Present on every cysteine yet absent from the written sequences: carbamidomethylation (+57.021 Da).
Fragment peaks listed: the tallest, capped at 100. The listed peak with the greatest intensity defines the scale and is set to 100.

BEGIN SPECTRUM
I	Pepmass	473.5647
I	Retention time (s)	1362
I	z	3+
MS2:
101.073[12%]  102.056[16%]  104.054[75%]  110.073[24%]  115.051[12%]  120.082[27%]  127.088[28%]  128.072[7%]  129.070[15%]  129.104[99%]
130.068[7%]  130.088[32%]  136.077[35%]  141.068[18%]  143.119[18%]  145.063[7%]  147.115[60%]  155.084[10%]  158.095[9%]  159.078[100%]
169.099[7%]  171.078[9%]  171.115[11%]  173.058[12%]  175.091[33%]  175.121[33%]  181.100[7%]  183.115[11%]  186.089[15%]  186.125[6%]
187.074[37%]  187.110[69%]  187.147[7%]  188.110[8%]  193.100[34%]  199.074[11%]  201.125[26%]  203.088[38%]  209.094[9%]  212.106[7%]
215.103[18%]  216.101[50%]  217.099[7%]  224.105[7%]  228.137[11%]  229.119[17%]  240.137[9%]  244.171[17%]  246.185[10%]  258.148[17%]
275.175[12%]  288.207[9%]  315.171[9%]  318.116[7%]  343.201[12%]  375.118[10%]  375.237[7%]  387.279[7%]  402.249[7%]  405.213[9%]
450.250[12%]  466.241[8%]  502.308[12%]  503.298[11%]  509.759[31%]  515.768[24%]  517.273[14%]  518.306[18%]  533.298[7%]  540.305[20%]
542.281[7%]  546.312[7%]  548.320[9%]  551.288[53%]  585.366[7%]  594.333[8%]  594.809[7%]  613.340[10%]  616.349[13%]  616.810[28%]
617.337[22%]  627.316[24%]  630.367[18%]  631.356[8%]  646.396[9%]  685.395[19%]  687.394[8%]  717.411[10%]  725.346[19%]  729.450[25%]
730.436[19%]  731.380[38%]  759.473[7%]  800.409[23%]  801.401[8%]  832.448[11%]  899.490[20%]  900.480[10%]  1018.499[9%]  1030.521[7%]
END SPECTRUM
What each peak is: 104.054 [immonium M], 110.073 [immonium H], 129.104 [y1-H2O], 130.088 [y1-NH3], 147.115 [y1], 159.078 [a2], 187.074 [b2], 318.116 [b3], 343.201 [y5²⁺], 450.250 [y7²⁺], 515.768 [y8²⁺], 542.281 [y9-H2O²⁺], 551.288 [y9²⁺], 616.810 [y10²⁺], 685.395 [y5], 800.409 [y6], 899.490 [y7], 1030.521 [y8]
Top hit: DAMAMVDHCLKK
Confidence: 99%
PTMs: only the fixed ones; Molecular formula: C58H99N17O18S3; Calculated monoisotopic mass: 1417.6516 Da; Precursor error: +14.5 ppm; Intensity explained: 34%; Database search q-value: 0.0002; Species: Homo sapiens; Measured neutral mass: 1417.672 Da; Termini: one end was not made by the enzyme

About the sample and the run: The sample comes from Homo sapiens. Conditions of this sample: strain: HK-2; material: cells. Protease for the digest: trypsin. Fragment spectra were generated by HCD and measured on Q Exactive.